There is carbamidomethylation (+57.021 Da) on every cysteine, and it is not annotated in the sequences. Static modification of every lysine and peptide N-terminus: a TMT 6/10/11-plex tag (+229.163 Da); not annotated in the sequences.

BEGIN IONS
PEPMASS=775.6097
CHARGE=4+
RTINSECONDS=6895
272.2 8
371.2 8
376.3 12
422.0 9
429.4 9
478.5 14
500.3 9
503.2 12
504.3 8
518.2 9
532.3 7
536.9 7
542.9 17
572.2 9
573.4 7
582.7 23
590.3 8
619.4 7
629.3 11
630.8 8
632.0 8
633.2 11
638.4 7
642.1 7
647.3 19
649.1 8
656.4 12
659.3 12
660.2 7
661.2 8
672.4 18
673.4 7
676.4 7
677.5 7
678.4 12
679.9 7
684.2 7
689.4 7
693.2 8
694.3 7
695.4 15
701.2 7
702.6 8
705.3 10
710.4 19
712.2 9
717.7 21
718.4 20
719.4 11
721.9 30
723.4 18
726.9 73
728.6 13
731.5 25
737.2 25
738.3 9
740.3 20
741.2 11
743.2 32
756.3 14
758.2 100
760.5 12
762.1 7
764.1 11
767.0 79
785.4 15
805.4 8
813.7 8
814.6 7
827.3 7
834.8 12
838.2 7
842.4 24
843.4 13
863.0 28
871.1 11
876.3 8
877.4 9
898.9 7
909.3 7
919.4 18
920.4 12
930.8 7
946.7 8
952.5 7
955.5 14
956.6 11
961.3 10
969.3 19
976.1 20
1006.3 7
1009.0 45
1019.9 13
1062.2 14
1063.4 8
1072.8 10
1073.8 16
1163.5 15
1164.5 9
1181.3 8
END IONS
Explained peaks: y5 633.2, y7 +QD 876.3, y10 +TGE 1163.5, y19(2+) 1072.8, b4 672.4, b5 +I 785.4, b6 +G 842.4, b7 +I 955.5, b13(2+) 827.3, b14(2+) +A 863.0, b15(2+) +L 919.4, y17-H3PO4(2+) 930.8, b4 M+1 673.4, b6 M+1 843.4, b7 M+1 956.6, y10 M+1 1164.5
Top hit: IAEEIGIEGS(ph)DDDALVTGEQDEELSR - good, 90%
Modified residues: phosphorylation on S10; Molecular formula: C122[13C]4H205N31[15N]O56P; Calculated mass: 3098.4019 Da; Error: +2.5 ppm; Matched intensity: 15%; Backbone bonds with an ion: 10 of 25; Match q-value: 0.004; Protein: PAX3- and PAX7-binding protein 1 (PAXBP1, Q9Y5B6); Location: 286-311; Organism: Homo sapiens; Observed mass: 3098.410 Da

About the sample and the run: Organism: Homo sapiens. Recorded for this sample: strain: HEK293T; material: cells; extract: phosphopeptide enrichment (Fe-NTA); fraction: 2. Digest: trypsin. Instrument: Orbitrap Fusion Lumos (fragmentation by CID). MS2 resolution: low (0.5 m/z tolerance).